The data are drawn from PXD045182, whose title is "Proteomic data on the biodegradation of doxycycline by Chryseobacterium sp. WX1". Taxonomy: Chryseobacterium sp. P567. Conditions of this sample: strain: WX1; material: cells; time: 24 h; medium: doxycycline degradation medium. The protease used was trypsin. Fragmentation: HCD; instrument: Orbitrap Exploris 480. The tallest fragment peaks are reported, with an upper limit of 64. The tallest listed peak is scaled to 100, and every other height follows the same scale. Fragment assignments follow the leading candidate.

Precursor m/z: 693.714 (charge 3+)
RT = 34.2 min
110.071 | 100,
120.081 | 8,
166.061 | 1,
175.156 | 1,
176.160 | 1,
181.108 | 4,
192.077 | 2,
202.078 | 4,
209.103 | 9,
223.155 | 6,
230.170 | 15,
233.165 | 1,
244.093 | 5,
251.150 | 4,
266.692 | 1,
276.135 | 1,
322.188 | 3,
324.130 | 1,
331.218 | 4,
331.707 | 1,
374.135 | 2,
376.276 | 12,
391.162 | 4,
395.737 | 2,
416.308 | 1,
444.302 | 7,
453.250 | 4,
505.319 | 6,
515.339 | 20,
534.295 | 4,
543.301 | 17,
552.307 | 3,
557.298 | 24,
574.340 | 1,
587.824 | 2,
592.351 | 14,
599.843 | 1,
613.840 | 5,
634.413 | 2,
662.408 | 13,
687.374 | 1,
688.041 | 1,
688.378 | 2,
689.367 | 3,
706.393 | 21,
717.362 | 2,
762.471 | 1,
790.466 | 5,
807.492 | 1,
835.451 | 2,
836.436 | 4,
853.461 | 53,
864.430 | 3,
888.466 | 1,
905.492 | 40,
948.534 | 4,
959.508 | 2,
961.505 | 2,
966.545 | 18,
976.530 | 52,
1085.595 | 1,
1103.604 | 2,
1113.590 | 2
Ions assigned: immonium H (110.071), immonium F (120.081), AH-CO internal (181.108), AH internal (209.103), HI-CO internal (223.155), intact tag (230.170), QD internal (244.093), HI internal (251.150), FQ internal (276.135), AHI internal (322.188), DAH internal (324.130), b1 (331.218), y1 (376.276), FQD internal (391.162), a2 (416.308), b2 (444.302), y2 (505.319), b3 (515.339), y7-H2O^2 (543.301), y7^2 (552.307), b8^2 (557.298), y3-H2O (574.340), y8^2 (587.824), y3 (592.351), b9^2 (613.840), a4 (634.413), b4 (662.408), b10^2 (687.374), parent-NH3^3 (688.041), y4-H2O (688.378), y4-NH3 (689.367), y4 (706.393), a5 (762.471), b5 (790.466), y5-H2O (835.451), y5-NH3 (836.436), y5 (853.461), b6-NH3 (888.466), b6 (905.492), y6-H2O (948.534), b7-NH3 (959.508), y6 (966.545), b7 (976.530), y7-H2O (1085.595), y7 (1103.604), b8 (1113.590)
First choice: [TMT6plex]-TLAFQDAHIFNSEK[TMT6plex]
Match confidence: 99%
PTMs: a TMT 6/10/11-plex tag on the N-terminus and a TMT 6/10/11-plex tag on K14
Elemental formula: C89[13C]8H149N21[15N]2O27
Calculated mass: 2078.1202 Da
Matched intensity: 94%
Backbone bonds with an ion: 13 of 13
From protein: Endonuclease (EU348_06530, A0A411DKG4)
Position in protein: 259-272
Order not shown by the fragments: none